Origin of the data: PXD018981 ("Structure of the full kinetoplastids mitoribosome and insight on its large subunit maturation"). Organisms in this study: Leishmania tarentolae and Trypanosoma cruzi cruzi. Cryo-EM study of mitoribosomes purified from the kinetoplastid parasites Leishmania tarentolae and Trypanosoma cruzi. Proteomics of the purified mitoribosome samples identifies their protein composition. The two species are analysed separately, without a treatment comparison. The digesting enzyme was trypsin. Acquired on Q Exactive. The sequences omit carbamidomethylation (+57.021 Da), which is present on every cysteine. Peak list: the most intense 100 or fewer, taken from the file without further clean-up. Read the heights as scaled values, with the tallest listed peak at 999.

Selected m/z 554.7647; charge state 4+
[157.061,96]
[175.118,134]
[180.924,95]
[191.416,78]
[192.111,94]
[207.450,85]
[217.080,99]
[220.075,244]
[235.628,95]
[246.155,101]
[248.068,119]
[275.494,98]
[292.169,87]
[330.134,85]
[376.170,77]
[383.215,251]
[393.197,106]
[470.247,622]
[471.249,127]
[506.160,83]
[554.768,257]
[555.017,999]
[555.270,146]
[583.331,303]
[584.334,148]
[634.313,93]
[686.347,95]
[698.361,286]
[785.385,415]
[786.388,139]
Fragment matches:
y1	175.12
y2	246.16
y3	383.22
y3(2+)	192.11
y4	470.25
y4(2+)	235.63
y5	583.33
y5(2+)	292.17
y6	698.36
y7	785.39
y7(2+)	393.20
b2	248.07
b4	506.16
a2	220.08
int. SE	217.08
y4+i	471.25
y5+i	584.33
y7+i	786.39
Top hit: CSEEALKKANDGQSDLSHAR
Confidence: 90%
Formula: C88H146N30O35S
Cleavages seen: 9 of 19
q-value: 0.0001